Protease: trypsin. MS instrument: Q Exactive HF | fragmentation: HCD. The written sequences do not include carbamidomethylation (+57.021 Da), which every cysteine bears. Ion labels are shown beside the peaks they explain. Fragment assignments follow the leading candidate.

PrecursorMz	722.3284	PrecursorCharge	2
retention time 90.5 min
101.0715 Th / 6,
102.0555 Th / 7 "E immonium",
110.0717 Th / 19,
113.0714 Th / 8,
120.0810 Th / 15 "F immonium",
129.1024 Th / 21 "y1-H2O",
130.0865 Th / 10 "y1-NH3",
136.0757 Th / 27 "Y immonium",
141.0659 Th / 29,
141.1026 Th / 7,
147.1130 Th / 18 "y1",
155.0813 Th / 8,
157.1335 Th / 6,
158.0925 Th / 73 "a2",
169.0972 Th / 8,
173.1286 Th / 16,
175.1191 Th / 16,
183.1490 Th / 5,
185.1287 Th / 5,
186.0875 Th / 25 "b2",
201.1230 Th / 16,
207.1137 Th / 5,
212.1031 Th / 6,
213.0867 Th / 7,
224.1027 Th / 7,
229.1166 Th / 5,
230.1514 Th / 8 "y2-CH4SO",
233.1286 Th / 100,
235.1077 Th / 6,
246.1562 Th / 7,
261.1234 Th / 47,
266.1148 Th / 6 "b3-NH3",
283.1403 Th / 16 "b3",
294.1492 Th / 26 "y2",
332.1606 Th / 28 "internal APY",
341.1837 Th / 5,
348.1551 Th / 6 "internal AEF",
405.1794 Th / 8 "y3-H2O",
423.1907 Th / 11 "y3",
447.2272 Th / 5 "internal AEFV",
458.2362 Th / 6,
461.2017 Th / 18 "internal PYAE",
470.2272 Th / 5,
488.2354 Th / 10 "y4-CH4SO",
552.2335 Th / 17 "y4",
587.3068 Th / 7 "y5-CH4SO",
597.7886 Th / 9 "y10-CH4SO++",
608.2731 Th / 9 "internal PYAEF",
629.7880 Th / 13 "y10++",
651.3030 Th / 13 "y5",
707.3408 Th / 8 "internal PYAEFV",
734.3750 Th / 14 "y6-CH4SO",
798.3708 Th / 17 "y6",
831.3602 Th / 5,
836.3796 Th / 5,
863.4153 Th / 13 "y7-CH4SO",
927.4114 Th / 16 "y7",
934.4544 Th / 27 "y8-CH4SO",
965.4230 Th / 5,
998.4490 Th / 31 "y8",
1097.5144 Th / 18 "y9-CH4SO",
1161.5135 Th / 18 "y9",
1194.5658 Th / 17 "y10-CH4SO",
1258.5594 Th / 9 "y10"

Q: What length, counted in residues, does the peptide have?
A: It contains 12 residues.

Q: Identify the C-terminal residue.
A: Lysine (K)

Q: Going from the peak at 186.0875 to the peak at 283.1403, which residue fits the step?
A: The residue mass of proline (P) is 97.0528, which matches the gap of 97.0528.

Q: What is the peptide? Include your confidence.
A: NAPYAEFVEEM(ox)K
How sure: high

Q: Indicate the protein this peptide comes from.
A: Actin-depolymerizing factor 2, isoform c (unc-60, Q07749, Caenorhabditis elegans), residues 47 to 58.